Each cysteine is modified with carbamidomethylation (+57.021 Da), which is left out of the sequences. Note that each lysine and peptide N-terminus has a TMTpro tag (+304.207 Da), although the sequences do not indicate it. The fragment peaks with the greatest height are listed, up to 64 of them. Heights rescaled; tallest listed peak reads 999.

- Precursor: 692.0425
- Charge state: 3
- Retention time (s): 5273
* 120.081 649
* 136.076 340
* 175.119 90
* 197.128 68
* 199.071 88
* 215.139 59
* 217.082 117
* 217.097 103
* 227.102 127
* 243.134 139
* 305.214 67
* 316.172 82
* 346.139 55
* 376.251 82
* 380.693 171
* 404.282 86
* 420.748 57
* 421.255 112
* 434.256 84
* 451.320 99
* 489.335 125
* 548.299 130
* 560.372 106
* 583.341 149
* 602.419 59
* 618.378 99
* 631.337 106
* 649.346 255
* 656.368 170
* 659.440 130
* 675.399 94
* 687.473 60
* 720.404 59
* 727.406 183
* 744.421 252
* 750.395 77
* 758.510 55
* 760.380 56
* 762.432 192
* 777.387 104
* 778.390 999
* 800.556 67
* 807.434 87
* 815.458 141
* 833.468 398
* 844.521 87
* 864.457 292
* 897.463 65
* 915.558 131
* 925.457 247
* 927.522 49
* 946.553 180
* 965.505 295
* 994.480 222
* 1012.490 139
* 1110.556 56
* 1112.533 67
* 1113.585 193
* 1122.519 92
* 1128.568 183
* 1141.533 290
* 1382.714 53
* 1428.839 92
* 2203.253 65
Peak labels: 120.081 (immonium F) | 136.076 (immonium Y) | 175.119 (y1) | 305.214 (tag ion) | 376.251 (b1) | 421.255 (y3) | 489.335 (b2) | 618.378 (b3) | 675.399 (b4) | 720.404 (y6) | 744.421 (b5-H2O) | 762.432 (b5) | 807.434 (y7) | 815.458 (b6-H2O) | 833.468 (b6) | 864.457 (y8) | 946.553 (b7) | 965.505 (y9) | 1110.556 (y10-H2O) | 1128.568 (y10)
Interpretation: ALEGSALYTGSALDFVR (99%)
Elemental formula: C87[13C]7H149N21[15N]2O29
Matched intensity: 39%
Cleavages seen: 13 of 16
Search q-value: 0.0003
Measured neutral mass: 2073.106 Da

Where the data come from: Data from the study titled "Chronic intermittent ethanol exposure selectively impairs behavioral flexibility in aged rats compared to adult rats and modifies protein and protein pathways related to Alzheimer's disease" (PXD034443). This one is from Rattus norvegicus. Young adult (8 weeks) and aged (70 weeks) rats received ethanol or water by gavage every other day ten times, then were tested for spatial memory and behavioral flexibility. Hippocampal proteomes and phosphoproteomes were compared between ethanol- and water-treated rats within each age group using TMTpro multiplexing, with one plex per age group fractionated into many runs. The sample: material: hippocampus; time: aged (70 weeks old at start); tmt mix: ethanol gavage and water gavage rats; fraction: 17. Peptides were produced with trypsin as the protease. Instrument | Q Exactive HF.